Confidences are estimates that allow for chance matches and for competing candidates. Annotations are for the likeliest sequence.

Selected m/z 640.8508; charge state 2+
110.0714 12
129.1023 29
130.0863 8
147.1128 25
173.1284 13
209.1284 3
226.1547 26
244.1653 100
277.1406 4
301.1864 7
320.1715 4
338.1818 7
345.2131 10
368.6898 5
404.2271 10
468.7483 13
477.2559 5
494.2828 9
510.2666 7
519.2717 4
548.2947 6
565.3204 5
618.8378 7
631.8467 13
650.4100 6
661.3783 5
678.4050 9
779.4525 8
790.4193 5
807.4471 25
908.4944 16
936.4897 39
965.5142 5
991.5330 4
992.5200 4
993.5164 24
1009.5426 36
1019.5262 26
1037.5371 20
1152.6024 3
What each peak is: 110.0714 imm H, 129.1023 y1-H2O, 130.0863 y1-NH3, 147.1128 y1, 173.1284 a2, 226.1547 y2-H2O, 244.1653 y2, 320.1715 b3-H2O, 338.1818 b3, 345.2131 y3, 404.2271 b7++, 468.7483 b8++, 477.2559 b4-NH3, 494.2828 b4, 510.2666 b9-H2O++, 519.2717 b9++, 548.2947 b5-NH3, 565.3204 b5, 631.8467 p-H2O++, 650.4100 a6, 661.3783 b6-NH3, 678.4050 b6, 779.4525 a7, 790.4193 b7-NH3, 807.4471 b7, 908.4944 a8, 936.4897 b8, 1009.5426 a9, 1019.5262 b9-H2O, 1037.5371 b9
Putative peptide: SLHRALEETPK
Assignment confidence: 99%
Lower-ranked matches: n/a
Modified residues: none
Formula: C55H93N17O18
Precursor mass error: -1.1 ppm
Explained intensity: 88%
Bond coverage: 8 of 10
Neutral mass: 1279.687 Da
Order taken from the database: S1-H3

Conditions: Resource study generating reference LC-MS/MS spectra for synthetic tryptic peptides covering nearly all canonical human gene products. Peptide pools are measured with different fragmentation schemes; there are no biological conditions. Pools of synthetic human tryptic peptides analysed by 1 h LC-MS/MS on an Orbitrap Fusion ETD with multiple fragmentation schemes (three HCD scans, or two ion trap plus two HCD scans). Experimental condition: run type: standard. Which fragmentation method? HCD. The sample consists of synthetic peptides.